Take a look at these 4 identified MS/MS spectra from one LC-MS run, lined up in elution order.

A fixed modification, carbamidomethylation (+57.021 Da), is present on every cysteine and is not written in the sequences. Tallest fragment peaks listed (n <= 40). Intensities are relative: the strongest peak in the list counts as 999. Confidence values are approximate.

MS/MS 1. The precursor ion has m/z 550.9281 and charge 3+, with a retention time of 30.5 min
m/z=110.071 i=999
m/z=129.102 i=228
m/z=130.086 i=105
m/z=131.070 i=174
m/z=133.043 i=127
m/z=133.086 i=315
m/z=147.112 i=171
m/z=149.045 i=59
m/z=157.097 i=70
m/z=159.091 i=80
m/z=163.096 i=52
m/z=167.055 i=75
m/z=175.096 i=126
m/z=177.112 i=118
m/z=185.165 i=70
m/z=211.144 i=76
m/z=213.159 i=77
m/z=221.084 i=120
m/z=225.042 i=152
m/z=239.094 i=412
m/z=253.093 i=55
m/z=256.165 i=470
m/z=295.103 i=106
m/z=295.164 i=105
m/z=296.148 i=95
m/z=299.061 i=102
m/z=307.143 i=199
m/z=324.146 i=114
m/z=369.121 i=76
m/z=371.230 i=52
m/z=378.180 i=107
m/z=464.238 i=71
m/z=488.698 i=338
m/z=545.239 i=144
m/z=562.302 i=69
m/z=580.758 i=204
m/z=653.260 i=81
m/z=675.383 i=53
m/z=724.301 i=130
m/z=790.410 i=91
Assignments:
147.112,y1
307.143,y2
378.180,y3
562.302,y5
675.383,y6
790.410,y7
464.238,y8²⁺
324.146,b2
653.260,b5
724.301,b6
488.698,b8²⁺
545.239,b9²⁺
580.758,b10²⁺
129.102,y1-H2O
130.086,y1-NH3
296.148,a2
253.093,int HD
256.165,int ALA
110.071,immonium H
133.043,immonium C(cam)
159.091,immonium W
Interpretation: HWEEAAHDLALACK
Reliability: 0.99
Competing matches: nothing close
Mass error: +0.3 ppm
Share of listed intensity explained: 63%

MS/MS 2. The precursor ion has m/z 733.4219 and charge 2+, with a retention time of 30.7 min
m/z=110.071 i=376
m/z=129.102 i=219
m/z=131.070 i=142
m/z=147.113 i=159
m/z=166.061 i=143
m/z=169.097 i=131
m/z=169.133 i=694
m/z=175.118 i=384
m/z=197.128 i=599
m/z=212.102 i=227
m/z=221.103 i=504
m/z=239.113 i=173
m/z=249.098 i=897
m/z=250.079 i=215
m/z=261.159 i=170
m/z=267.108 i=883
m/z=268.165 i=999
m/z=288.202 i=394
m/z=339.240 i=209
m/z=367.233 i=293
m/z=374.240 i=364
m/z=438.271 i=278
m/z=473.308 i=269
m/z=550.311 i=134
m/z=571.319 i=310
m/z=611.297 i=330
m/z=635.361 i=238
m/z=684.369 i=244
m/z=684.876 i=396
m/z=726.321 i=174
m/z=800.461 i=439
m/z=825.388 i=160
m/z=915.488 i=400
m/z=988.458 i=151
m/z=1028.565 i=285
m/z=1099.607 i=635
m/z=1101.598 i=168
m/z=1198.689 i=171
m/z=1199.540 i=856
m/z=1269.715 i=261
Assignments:
175.118,y1
288.202,y2
571.319,y5
800.461,y7
915.488,y8
1028.565,y9
1099.607,y10
550.311,y10²⁺
1269.715,y12
635.361,y12²⁺
197.128,b2
268.165,b3
367.233,b4
438.271,b5
169.133,a2
339.240,a4
Interpretation: PVAVALDTKGPEIR
Reliability: 0.99
Competing matches: nothing close
Mass error: -0.5 ppm
Share of listed intensity explained: 47%
Source protein: Pyruvate kinase PKM (PKM, P14618)
Species: Homo sapiens

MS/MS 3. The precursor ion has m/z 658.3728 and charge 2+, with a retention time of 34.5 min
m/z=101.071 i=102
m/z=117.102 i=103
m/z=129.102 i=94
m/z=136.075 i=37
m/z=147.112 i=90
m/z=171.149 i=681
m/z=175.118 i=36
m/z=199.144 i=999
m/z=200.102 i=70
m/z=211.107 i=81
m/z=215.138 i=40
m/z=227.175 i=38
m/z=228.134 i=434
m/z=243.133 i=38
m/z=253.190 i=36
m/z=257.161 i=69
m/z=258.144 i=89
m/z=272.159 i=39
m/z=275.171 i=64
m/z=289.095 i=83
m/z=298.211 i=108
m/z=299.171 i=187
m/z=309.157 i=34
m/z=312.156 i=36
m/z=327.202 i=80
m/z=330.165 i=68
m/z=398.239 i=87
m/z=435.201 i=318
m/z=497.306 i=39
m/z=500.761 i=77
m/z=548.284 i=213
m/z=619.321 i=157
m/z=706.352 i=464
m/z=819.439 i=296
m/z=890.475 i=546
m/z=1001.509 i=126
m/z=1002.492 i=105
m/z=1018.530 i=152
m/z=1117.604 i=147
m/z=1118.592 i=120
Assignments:
147.112,y1
275.171,y2
435.201,y3
548.284,y4
619.321,y5
706.352,y6
819.439,y7
890.475,y8
1018.530,y9
1117.604,y10
199.144,b2
298.211,b3
497.306,b5
129.102,y1-H2O
257.161,y2-H2O
258.144,y2-NH3
1001.509,y9-NH3
500.761,y9-H2O²⁺
171.149,a2
200.102,int QA
228.134,int VQ
272.159,int AIS
289.095,int CQ
299.171,int VQA
327.202,int VVQ
398.239,int VVQA
101.071,immonium Q
Interpretation: VVVQAISALCQK
Reliability: 0.99
Competing matches: nothing close
Mass error: -1.5 ppm
Share of listed intensity explained: 88%

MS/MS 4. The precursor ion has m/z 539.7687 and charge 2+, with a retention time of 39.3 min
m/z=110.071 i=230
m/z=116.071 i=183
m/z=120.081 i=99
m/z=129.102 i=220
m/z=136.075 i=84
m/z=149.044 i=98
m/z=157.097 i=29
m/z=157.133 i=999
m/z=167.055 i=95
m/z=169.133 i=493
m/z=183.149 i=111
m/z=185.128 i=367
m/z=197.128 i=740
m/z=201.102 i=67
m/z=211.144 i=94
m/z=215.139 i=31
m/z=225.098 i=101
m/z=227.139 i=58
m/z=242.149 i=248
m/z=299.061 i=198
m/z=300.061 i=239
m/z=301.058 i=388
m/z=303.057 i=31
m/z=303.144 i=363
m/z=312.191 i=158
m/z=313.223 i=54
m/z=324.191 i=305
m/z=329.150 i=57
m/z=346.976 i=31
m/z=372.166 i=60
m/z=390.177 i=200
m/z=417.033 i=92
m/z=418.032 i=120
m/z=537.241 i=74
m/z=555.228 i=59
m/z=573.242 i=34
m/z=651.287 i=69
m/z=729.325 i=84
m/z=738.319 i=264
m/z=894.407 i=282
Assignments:
303.144,y2
390.177,y3
537.241,y4
651.287,y5
738.319,y6
894.407,y8
185.128,b2
242.149,b3
372.166,y3-H2O
157.133,a2
129.102,int GV-CO
157.097,int GV
225.098,int SH
110.071,immonium H
120.081,immonium F
Interpretation: ALGVSNFSHF
Reliability: 0.99
Competing matches: nothing close
Mass error: -1.4 ppm
Share of listed intensity explained: 48%
Source protein: Aldo-keto reductase family 1 member B10 (AKR1B10, O60218)
Species: Homo sapiens

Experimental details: The biological source of the sample is Homo sapiens. Conditions of this sample: run type: fraction series; strain: HCCLM3; material: cells; health: hepatocellular carcinoma; method: Q Exactive, data-dependent LC-MS/MS. The peptide ions were fragmented by HCD.